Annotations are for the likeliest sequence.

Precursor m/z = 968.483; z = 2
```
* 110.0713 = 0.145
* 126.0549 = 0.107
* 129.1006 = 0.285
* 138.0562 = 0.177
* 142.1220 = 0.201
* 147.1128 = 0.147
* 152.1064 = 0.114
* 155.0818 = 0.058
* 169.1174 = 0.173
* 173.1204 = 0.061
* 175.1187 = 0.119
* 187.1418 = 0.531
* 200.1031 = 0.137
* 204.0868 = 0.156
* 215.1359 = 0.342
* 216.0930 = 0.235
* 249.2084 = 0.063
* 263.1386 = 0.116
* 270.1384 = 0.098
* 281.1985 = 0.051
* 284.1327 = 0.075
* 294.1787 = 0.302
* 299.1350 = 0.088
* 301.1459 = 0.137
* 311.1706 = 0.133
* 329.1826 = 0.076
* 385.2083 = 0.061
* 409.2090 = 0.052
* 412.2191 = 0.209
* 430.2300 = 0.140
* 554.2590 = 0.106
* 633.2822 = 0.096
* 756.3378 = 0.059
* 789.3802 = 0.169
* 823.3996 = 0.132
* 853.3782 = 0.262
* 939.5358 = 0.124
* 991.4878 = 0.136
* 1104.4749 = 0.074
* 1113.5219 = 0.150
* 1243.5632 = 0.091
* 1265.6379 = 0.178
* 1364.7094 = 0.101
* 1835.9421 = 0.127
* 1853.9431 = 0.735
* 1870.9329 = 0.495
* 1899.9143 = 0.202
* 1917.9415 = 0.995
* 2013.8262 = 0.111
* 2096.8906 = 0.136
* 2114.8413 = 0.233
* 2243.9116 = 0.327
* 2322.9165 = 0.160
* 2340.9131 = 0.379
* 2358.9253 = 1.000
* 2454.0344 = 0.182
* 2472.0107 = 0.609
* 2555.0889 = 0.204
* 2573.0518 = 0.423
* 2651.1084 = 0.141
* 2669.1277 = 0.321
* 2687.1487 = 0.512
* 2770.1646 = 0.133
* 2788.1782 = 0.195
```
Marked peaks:
| m/z | ion |
|---|---|
| 129.10 | y1-18 |
| 147.11 | y1 |
| 200.10 | b2 |
| 294.18 | y2 |
| 301.15 | b3 |
| 409.21 | y3 |
| 554.26 | b6-18 |
| 823.40 | y7 |
| 1265.64 | y11 |
| 1364.71 | y12 |
Putative peptide: QATVGDVNTARPGM[Oxidation]LDFK [highly likely]
Calculated mass: 1934.9520 Da
Share of listed intensity explained: 11%
Bond coverage: 8 of 17
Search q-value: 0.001
Neutral mass: 1934.951 Da

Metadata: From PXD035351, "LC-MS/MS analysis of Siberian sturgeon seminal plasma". The biological source of the sample is Acipenser baerii. Sample details: material: seminal plasma; treatment: LH-RH injection. Protease for the digest: trypsin. MS used: Orbitrap Exploris 480.